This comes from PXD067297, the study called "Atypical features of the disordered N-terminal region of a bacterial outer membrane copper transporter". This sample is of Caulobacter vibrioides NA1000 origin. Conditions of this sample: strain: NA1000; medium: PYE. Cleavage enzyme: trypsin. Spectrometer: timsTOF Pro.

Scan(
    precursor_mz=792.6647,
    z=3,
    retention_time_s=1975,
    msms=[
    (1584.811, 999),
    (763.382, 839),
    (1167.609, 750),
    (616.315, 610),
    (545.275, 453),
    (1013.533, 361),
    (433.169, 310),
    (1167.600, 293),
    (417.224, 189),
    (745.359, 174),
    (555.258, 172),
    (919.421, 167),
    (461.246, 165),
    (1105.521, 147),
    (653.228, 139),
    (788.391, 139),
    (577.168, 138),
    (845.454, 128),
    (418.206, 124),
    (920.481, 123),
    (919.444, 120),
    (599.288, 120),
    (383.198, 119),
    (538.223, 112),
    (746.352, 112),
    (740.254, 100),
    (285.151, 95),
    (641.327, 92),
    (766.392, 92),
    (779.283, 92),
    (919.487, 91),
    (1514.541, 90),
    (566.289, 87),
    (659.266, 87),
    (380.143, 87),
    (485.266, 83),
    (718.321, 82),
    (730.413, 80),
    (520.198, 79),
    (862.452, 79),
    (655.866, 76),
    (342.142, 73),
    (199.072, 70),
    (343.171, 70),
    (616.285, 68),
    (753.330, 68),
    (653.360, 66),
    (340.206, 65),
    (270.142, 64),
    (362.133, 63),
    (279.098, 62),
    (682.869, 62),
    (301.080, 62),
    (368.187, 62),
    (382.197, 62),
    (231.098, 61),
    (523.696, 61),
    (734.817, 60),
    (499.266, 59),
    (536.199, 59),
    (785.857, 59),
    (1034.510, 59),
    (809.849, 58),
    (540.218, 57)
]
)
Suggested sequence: DYTASDSDSDGDLDGVFAQGANR
Certainty: firm, 99%
Chemical formula: C96H142N28O43 | Theoretical neutral mass: 2374.9786 Da | Error: -2.6 ppm | Backbone bonds with an ion: 11 of 22 | Protein match: Autotransporter protein (CCNA_00290, A0A0H3C5K7) | Location: 116-138 | Cleavage: one end was not made by the enzyme
Ions assigned:
417.224  y4
545.275  y5
616.315  y6
763.382  y7
382.197  y7^2+
862.452  y8
919.487  y9
1034.510  y10
279.098  b2
380.143  b3
538.223  b5
653.228  b6
1514.541  b15
343.171  y3-NH3
599.288  y6-NH3
746.352  y7-NH3
809.849  y16-H2O^2+
362.133  b3-H2O
433.169  b4-H2O
520.198  b5-H2O